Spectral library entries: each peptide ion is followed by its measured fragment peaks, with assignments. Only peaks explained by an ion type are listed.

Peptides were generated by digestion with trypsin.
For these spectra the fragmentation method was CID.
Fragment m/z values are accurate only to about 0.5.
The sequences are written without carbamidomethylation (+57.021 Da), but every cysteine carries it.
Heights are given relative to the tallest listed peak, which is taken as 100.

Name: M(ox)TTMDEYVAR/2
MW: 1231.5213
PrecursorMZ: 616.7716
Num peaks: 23
231.10 11 b2-H2O
246.20 22 y2
249.14 22 b2
332.26 13 b3-H2O
345.35 21 y3
350.31 6 b3
442.38 9 y7^2+
491.38 5 y4-NH3
534.37 37 y9-H2O^2+
543.30 6 y9^2+
620.44 7 y5-NH3
637.36 46 y5
638.37 11 y5 isotope
752.40 100 y6
753.44 34 y6 isotope
883.46 97 y7
884.44 34 y7 isotope
969.48 7 b8-H2O
984.47 84 y8
985.49 28 y8 isotope
987.43 7 b8
1040.45 6 b9-H2O
1067.48 7 y9-H2O
Match probability: 0.99